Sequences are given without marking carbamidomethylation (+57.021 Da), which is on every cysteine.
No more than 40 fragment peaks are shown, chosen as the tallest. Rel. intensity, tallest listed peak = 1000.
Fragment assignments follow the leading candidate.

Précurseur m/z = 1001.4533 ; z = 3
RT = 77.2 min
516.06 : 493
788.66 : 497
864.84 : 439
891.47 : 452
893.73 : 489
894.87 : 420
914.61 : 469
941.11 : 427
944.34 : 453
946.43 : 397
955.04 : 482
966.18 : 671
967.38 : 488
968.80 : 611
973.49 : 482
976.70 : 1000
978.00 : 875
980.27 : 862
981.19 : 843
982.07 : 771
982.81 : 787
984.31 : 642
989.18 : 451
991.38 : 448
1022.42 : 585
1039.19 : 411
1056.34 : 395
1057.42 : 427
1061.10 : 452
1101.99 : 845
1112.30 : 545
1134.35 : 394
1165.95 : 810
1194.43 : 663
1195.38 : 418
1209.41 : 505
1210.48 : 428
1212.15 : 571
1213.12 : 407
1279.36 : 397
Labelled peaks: -
Candidates: no reliable match
Precursor neutral mass: 3001.338 Da

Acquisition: The peptides result from digestion with trypsin. Fragmentation technique: CID. MS2 resolution: low (0.5 m/z tolerance).